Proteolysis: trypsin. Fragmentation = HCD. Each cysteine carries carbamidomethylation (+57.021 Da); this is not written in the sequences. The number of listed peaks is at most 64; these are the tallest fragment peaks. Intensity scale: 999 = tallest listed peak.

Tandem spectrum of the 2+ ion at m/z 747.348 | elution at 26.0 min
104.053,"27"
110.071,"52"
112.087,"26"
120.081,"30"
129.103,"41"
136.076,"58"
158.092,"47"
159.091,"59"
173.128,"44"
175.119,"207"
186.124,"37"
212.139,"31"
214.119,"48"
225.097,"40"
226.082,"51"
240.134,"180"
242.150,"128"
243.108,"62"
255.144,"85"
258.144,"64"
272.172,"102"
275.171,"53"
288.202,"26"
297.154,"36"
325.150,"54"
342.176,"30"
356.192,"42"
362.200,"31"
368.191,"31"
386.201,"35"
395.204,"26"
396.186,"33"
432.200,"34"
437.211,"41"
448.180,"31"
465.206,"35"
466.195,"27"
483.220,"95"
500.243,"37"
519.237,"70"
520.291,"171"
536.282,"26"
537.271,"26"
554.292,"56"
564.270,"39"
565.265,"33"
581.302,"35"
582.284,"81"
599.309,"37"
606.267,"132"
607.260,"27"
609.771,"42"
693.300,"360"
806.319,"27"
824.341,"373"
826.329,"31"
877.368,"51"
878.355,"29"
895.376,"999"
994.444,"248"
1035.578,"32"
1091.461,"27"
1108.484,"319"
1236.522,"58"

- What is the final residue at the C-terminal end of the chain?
  R, that is, arginine.

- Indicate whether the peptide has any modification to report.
  No, none to report.

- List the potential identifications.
  GSLQNVAMSSSCPR
Posterior probability: 99%
Not ruled out: none in contention

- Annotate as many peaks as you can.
  104.053 = M immonium, 112.087 = R-NH3 immonium, 158.092 = y1-NH3, 175.119 = y1, 186.124 = int. NV-CO, 214.119 = int. NV, 240.134 = b3-H2O, 242.150 = int. LQ, 243.108 = int. QN, 255.144 = y2-NH3, 258.144 = b3, 272.172 = y2, 342.176 = int. QNV, 356.192 = int. LQN, 368.191 = b4-H2O, 386.201 = b4, 432.200 = y3, 483.220 = b5-NH3, 500.243 = b5, 519.237 = y4, 581.302 = b6-H2O, 582.284 = b6-NH3, 599.309 = b6, 606.267 = y5, 609.771 = y11-H2O++, 693.300 = y6, 806.319 = y7-H2O, 824.341 = y7, 877.368 = y8-H2O, 878.355 = y8-NH3, 895.376 = y8, 994.444 = y9, 1091.461 = y10-NH3, 1108.484 = y10

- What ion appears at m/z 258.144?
  Ion: b3. m/z: 258.144. Corresponds to the first 3 residues (GSL), charge 1+.

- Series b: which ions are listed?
  b3, b4, b5 and b6.

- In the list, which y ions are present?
  y1, y2, y3, y4, y5, y6, y7, y8, y9 and y10.